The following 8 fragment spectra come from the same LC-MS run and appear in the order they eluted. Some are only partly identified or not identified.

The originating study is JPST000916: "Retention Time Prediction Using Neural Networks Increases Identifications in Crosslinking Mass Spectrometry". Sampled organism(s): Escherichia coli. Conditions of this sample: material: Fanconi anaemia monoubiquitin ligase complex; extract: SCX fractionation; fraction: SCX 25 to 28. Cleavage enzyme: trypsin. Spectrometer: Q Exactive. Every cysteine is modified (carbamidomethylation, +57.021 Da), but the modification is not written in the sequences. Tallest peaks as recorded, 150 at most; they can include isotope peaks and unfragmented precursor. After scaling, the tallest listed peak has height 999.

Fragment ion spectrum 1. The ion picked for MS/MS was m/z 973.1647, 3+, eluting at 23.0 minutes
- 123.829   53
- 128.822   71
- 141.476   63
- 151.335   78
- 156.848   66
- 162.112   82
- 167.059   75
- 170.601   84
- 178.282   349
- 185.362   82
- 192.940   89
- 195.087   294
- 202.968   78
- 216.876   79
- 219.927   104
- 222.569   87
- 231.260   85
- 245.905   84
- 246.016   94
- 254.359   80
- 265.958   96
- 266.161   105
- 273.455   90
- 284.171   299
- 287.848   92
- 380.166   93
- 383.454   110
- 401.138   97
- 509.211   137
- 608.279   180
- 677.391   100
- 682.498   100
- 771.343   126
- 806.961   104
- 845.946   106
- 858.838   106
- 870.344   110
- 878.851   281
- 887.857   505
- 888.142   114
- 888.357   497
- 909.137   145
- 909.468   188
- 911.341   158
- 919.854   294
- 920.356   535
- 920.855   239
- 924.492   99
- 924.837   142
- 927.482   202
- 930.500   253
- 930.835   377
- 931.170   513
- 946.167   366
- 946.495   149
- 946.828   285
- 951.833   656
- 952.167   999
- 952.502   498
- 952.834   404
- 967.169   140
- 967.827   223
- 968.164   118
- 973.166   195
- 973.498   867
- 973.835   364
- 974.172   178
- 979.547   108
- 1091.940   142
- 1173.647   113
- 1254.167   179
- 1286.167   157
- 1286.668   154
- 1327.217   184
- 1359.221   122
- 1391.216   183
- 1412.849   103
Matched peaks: parent-CH4SO+++ 13C (952.17), parent-CH4SO+++ (951.83), parent-CH4SO+++ 13C2 (952.50), parent-CH4SO+++ 13C3 (952.83), y2 (284.17), b2 (195.09), y25+++ (927.48), parent+++ (973.17), b6 (608.28), parent-H2O+++ (967.17), b5 (509.21), b7 (771.34), y9 (979.55), y2-H2O (266.16), y15++ (806.96), b4 (380.17)
Candidates:
#1 HGGQEVYHIHM[+15.9949]HLLGGRPLGPM[+15.9949]LAHK	90%
Matched intensity: 29%

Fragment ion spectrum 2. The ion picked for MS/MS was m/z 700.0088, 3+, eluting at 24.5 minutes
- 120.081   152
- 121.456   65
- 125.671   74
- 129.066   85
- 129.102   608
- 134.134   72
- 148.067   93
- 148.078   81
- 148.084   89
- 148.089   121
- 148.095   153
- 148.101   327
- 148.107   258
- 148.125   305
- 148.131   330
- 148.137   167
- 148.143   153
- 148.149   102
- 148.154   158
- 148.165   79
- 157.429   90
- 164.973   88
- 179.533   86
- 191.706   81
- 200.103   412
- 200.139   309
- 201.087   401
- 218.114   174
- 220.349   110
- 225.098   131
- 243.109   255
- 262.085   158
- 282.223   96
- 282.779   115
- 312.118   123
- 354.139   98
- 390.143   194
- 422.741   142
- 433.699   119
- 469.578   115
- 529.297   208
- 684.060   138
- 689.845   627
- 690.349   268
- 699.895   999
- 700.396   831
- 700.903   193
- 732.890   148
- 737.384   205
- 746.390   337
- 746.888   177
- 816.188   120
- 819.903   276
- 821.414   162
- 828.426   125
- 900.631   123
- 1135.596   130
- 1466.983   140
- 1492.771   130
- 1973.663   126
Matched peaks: b12++ (689.85), y2-H2O (200.10), y2-NH3 (201.09), b13++ (746.39), b2 (200.14), b14++ (819.90), b12++ 13C (690.35), b5 (529.30), b13-H2O++ (737.38), internal M[+15.9949]NQ (390.14), b13++ 13C (746.89), y2 (218.11), imm. F (120.08), b10 (1135.60)
Candidates:
#1 AKVTEKETTFNELM[+15.9949]NQQA	90%
Matched intensity: 32%

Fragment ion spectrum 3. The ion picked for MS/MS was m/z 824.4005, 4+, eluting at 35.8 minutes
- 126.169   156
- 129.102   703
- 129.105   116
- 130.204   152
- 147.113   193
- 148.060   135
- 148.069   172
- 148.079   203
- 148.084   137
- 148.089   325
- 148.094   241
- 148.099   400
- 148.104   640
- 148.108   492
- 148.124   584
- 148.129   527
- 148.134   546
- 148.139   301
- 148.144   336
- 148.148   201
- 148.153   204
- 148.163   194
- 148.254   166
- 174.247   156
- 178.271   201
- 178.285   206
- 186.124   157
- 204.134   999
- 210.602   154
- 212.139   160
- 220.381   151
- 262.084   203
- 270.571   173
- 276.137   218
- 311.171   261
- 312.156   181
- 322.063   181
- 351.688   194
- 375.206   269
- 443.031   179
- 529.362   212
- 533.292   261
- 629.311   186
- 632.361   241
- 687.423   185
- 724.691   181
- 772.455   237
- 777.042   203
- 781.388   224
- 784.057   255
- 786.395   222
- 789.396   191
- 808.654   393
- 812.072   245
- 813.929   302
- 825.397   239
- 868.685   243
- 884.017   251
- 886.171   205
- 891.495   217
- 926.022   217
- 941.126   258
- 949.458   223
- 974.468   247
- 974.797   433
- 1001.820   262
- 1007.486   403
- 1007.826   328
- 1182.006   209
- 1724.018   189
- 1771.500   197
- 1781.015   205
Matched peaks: y2 (204.13), y1-H2O (129.10), b3 (375.21), y5 (533.29), y6 (632.36), b2 (276.14), y1 (147.11), b2-CH4SO (212.14), y2-H2O (186.12)
Candidates:
#1 M[+15.9949]KVDEM[+15.9949]VTVRDITLTSTCEHHFVTIDGK	60%

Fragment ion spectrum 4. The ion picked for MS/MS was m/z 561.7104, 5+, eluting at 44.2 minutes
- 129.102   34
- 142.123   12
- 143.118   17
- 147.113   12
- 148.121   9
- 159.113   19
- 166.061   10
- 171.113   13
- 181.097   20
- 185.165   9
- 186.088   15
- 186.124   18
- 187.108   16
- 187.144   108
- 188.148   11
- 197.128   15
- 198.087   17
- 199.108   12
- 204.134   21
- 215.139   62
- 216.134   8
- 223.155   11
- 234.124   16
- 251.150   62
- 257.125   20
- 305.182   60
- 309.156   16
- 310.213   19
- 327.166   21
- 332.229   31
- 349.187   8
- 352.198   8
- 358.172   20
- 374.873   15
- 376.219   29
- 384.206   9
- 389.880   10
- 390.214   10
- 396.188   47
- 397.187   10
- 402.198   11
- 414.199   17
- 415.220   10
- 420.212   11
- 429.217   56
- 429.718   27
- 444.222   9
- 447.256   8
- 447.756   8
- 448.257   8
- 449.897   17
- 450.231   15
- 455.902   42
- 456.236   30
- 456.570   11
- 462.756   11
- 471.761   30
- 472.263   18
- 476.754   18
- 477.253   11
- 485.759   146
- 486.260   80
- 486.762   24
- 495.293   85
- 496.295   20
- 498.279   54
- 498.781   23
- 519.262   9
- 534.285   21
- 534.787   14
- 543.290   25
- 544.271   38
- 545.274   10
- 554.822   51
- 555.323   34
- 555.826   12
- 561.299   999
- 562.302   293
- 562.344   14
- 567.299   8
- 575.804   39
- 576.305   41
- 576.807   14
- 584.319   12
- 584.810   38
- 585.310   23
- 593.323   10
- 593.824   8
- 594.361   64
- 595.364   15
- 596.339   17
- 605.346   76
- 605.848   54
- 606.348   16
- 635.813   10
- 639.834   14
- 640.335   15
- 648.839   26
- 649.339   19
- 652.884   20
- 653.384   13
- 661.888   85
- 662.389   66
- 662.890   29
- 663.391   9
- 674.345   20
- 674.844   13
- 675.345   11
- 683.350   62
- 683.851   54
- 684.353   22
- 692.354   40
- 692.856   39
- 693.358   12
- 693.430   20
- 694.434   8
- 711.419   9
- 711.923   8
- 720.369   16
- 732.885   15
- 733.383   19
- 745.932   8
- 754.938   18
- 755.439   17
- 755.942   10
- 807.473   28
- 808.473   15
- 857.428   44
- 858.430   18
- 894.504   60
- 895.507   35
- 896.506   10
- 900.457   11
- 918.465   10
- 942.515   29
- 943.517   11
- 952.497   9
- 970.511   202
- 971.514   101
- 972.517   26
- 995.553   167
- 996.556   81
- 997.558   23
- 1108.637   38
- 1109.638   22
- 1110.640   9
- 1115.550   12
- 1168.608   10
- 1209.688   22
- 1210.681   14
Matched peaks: b8 (970.51), y9 (995.55), b8++ (485.76), internal LT-CO (187.14), b8 13C (971.51), y12++ (661.89), y4 (495.29), y9 13C (996.56), b8++ 13C (486.26), y11++ (605.35), y12++ 13C (662.39), y5 (594.36), b2 (251.15), b12-H2O++ (683.35), internal LT (215.14), y8 (894.50), b7++ (429.22), y11++ 13C (605.85), y9++ (498.28), b12-H2O++ 13C (683.85), y10++ (554.82), b7 (857.43), b10-H2O++ 13C (576.31), b12++ (692.35), b12++ 13C (692.86), b10-H2O++ (575.80), b10++ (584.81), y10 (1108.64), y8 13C (895.51), y1-H2O (129.10), y10++ 13C (555.32), y3 (332.23), y12++ 13C2 (662.89), a8 (942.52), y7 (807.47), b7++ 13C (429.72), b11++ (648.84), b8 13C2 (972.52), b8++ 13C2 (486.76), b10++ 13C (585.31), y9++ 13C (498.78), y9 13C2 (997.56), b12-H2O++ 13C2 (684.35), y11 (1209.69), y10 13C (1109.64), b9++ (534.29), internal PTQ (327.17), y4 13C (496.30), y12-H2O++ (652.88), y6 (693.43), internal PT-H2O (181.10), b11++ 13C (649.34), internal SV-CO (159.11), b13-H2O++ 13C (733.38), y14++ (754.94), b8-H2O++ (476.75), b7 13C (858.43), internal GK (186.12), internal PTQS (414.20), y11-H2O++ (596.34), y14++ 13C (755.44), internal SV (187.11), internal PTQ-H2O (309.16), y11++ 13C2 (606.35), y5 13C (595.36), internal LT-H2O (197.13), b13-H2O++ (732.89), b11-H2O++ 13C (640.34), y7 13C (808.47), b11-H2O++ (639.83), y11 13C (1210.68), b9++ 13C (534.79), b10-H2O++ 13C2 (576.81), y12-H2O++ 13C (653.38), internal PT-CO (171.11), internal PT (199.11), b12++ 13C2 (693.36), y10++ 13C2 (555.83), y1 (147.11), internal TSNV (402.20), b7-H2O++ (420.21), a8 13C (943.52), a2 (223.16), internal LT-CO 13C (188.15), b8-H2O++ 13C (477.25), b10 (1168.61), y14++ 13C2 (755.94), y8 13C2 (896.51), y13++ (711.42), y10 13C2 (1110.64), y12++ 13C3 (663.39), b8-H2O (952.50), y14-H2O++ (745.93), b3 (352.20), y6 13C (694.43), internal YGK (349.19), y8++ (447.76), internal VYGK (448.26), y13++ 13C (711.92)
Candidates:
#1 LHTYRDAIPTQSVLTITSNVVYGKK	98%
Matched intensity: 61%

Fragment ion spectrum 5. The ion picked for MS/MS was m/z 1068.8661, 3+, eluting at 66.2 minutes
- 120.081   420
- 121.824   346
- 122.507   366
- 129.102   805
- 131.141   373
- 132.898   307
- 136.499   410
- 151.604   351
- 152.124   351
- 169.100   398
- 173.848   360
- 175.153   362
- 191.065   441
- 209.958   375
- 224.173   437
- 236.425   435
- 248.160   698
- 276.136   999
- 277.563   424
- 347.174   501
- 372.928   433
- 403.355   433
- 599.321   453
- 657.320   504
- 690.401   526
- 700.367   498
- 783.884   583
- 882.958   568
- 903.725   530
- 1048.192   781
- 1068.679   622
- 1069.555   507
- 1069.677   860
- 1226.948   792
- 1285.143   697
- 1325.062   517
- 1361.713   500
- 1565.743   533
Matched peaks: b2 (276.14), y1-H2O (129.10), y2 (248.16), y15 (1565.74), b3 (347.17), y6 (700.37), y5 (599.32), imm. F (120.08)
Candidates:
#1 M[+15.9949]KAQYSIAGMTSGVVVGTDHAAEAITGFFTK	55%

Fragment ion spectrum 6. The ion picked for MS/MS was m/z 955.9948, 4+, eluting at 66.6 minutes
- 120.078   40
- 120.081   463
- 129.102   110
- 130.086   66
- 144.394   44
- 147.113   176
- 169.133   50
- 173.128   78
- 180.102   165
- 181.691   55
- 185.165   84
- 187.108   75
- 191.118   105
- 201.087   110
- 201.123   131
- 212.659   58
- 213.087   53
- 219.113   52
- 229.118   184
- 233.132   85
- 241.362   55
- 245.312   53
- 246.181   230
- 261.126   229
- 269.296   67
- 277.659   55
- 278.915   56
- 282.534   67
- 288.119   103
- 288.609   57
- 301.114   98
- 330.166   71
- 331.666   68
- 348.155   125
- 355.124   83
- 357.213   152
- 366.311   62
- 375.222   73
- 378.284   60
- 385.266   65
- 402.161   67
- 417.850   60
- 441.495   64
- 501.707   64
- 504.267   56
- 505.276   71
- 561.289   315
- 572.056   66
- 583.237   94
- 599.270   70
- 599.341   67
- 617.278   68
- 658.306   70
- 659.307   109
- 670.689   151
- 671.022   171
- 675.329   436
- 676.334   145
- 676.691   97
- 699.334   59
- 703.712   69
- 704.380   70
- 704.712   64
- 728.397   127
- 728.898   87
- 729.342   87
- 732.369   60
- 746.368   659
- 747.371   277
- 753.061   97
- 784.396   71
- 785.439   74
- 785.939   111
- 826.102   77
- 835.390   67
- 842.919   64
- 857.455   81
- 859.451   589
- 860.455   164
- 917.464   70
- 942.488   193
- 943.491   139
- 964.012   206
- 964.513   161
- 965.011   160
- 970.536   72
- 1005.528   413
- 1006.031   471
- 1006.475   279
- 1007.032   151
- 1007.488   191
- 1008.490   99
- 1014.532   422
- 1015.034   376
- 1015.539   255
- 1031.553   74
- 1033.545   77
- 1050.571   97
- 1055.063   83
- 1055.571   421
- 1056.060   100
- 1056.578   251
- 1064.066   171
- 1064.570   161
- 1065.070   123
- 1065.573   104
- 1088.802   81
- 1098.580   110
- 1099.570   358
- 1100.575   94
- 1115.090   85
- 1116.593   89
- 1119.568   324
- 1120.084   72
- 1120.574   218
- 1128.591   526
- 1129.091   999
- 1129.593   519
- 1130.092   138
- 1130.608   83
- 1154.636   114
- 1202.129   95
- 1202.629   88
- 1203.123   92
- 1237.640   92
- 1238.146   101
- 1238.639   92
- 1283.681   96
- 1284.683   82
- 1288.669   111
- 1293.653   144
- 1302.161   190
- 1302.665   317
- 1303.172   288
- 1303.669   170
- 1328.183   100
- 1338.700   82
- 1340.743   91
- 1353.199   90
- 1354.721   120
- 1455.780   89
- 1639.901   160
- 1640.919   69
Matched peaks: b21++ 13C (1129.09), y7 (746.37), y8 (859.45), b21++ (1128.59), b21++ 13C2 (1129.59), b19-H2O++ 13C (1006.03), imm. F (120.08), y6 (675.33), b19++ (1014.53), y10-CH4SO (1055.57), b19-H2O++ (1005.53), b19++ 13C (1015.03), b10 (1099.57), y10 (1119.57), b24++ 13C (1302.67), y5 (561.29), b24++ 13C2 (1303.17), y9 (1006.48), y7 13C (747.37), b19++ 13C2 (1015.54), y10-CH4SO 13C (1056.58), y2 (246.18), internal LM[+15.9949] (261.13), y10 13C (1120.57), b18++ (964.01), y9-CH4SO (942.49), b24++ (1302.16), internal LD (229.12), y1 (147.11), b20++ (1064.07), b24++ 13C3 (1303.67), y8 13C (860.46), b18++ 13C (964.51), b20++ 13C (1064.57), b18++ 13C2 (965.01), b15 (1639.90), y3-H2O (357.21), y6 13C (676.33), b24-NH3++ (1293.65), y9-CH4SO 13C (943.49), b21++ 13C3 (1130.09), internal TV (201.12), b13++ (728.40), internal EFA (348.16), b20++ 13C2 (1065.07), y13-CH4SO (1354.72), y11-CH4SO (1154.64), y1-H2O (129.10), internal AE (201.09), internal FA-CO (191.12), b20++ 13C3 (1065.57), internal TGE (288.12), b23++ 13C (1238.15), internal NGE (301.11), b19+++ (676.69), y12-CH4SO (1283.68), b22++ (1202.13), b10 13C (1100.58), b22++ 13C2 (1203.12), b23++ (1237.64), b23++ 13C2 (1238.64), b12 (1340.74), y25-NH3++ (1353.20), b13 (1455.78), b22++ 13C (1202.63), b13++ 13C (728.90), y7-NH3 (729.34), internal LM[+15.9949]-CO (233.13), b20-H2O++ (1055.06), y12-CH4SO 13C (1284.68), b8 (857.46), internal TV-CO (173.13), b2 (187.11), y3 (375.22), b9 (970.54), b21-NH3++ (1120.08), internal ETV (330.17), y6-NH3 (658.31), internal SEGQ (402.16), y1-NH3 (130.09), y4 (504.27), internal FA (219.11)
Candidates:
#1 VSEGQTVRLEKLDIATGETVEFAEVLM[+15.9949]IANGEEVK	99%
Matched intensity: 77%

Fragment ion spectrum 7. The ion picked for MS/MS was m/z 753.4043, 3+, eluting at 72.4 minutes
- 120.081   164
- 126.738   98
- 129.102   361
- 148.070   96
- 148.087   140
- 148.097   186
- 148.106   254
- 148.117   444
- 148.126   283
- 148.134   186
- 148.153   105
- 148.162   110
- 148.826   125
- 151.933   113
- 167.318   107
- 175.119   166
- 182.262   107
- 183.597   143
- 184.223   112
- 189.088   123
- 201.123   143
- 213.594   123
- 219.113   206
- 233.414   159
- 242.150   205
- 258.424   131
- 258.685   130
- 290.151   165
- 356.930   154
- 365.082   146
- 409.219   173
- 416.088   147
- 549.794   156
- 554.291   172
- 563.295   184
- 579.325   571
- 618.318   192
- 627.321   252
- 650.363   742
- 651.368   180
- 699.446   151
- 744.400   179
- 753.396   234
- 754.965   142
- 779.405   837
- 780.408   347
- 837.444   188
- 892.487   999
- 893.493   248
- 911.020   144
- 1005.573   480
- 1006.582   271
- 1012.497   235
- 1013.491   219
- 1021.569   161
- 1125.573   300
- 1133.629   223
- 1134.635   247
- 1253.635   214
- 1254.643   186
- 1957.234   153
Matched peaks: y8 (892.49), y7 (779.41), y6 (650.36), y5 (579.33), y9 (1005.57), y7 13C (780.41), b10 (1125.57), y9 13C (1006.58), b11++ (627.32), y8 13C (893.49), y10 13C (1134.64), b9 (1012.50), y10 (1133.63), b11 (1253.64), internal LQ (242.15), b11-H2O++ (618.32), b11 13C (1254.64), b10++ (563.30), y6 13C (651.37), y3 (409.22), b5 (554.29), y1 (175.12), imm. F (120.08), internal LS (201.12)
Candidates:
#1 [-17.0265]-QAKKDLSEELQILEAGLFSR	99%
Matched intensity: 56%

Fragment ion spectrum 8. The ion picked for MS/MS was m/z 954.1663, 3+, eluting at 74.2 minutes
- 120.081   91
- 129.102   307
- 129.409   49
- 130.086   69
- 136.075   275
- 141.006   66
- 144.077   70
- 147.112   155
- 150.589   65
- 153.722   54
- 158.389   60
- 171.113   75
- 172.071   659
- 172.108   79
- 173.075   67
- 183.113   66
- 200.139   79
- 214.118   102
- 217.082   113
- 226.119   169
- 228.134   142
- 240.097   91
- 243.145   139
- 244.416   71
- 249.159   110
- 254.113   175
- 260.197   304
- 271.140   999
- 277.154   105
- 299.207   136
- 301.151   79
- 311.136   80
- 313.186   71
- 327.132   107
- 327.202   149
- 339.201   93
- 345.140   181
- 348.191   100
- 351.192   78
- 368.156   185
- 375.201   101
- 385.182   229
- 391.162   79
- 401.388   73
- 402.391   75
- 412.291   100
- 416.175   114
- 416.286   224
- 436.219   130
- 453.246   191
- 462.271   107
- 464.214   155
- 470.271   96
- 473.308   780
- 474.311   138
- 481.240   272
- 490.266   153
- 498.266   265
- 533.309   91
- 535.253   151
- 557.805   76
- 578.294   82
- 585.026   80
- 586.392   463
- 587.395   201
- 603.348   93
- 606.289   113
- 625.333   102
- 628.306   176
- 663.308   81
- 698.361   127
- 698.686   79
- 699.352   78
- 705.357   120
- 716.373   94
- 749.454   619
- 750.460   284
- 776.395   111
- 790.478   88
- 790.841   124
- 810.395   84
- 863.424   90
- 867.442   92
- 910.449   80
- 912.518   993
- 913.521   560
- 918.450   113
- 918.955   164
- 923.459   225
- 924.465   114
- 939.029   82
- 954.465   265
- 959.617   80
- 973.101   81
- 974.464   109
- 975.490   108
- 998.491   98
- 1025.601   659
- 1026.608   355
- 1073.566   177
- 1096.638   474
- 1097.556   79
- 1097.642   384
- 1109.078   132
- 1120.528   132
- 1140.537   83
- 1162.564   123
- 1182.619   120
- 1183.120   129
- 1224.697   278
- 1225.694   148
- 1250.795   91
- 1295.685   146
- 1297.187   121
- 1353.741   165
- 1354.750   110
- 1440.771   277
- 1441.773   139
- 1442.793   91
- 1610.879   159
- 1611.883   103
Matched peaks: b3 (271.14), y8 (912.52), y5 (473.31), b2 (172.07), y9 (1025.60), y7 (749.45), y8 13C (913.52), y10 (1096.64), y6 (586.39), y10 13C (1097.64), y9 13C (1026.61), y1-H2O (129.10), y2 (260.20), y7 13C (750.46), y11 (1224.70), y13 (1440.77), imm. Y (136.08), b5-NH3 (481.24), b5 (498.27), b4 (385.18), y4 (416.29), y6 13C (587.40), b4-NH3 (368.16), internal SEQ (345.14), b6-NH3 (628.31), b3-NH3 (254.11), y12 (1353.74), b18++ 13C (918.96), y15 (1610.88), y1 (147.11), internal GDKY (464.21), internal VNL (327.20), y11 13C (1225.69), y24++ (1295.69), internal NL (228.13), a3 (243.15), y13 13C (1441.77), y5 13C (474.31), b7-H2O (698.36), internal SEQA (416.18), internal SE (217.08), b18++ (918.45), internal LY-CO (249.16), y12 13C (1354.75), internal YY (327.13), internal LY (277.15), y15 13C (1611.88), internal VN (214.12), internal NLF (375.20), internal ALY (348.19), a5 (470.27), b7 (716.37), imm. F (120.08), b16-NH3++ (810.40), internal GDK (301.15), internal FAGD (391.16), internal NL-CO (200.14), internal GL (171.11), internal QAL (313.19), a2 (144.08), y1-NH3 (130.09), b2 13C (173.08)
Candidates:
#1 NGVNLFAGDKYAGLSEQALYYIGGVIK	99%
Matched intensity: 70%